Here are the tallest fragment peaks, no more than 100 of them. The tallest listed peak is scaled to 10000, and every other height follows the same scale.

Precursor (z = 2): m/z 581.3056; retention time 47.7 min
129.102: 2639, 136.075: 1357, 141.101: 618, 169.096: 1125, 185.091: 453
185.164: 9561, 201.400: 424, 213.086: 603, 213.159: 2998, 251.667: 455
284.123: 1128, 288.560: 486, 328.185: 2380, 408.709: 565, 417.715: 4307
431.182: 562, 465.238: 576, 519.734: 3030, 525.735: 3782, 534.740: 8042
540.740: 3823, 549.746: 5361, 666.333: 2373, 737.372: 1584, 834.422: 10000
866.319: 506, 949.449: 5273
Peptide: VIDPAFTWGR
How sure: 90%
Next best: none
Formula: C55H80N14O14
Explained intensity: 58%
Cleavages seen: 4 of 9
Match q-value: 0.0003
Stretches of unproven order: V1-I2, F6-R10
Explained peaks:
y5: 666.333
y6 +A: 737.372
y7 +P: 834.422
y7 2+: 417.715
y8 +D: 949.449
b2 +VI: 213.159
b3 +D: 328.185
y7-H2O 2+: 408.709
a2: 185.164
int. PA-CO: 141.101
int. PA: 169.096
int. DP-CO: 185.091
int. DP: 213.086
int. DPA: 284.123

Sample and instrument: Proteolysis was carried out with trypsin. Instrument = Orbitrap Fusion Lumos; fragmentation = HCD.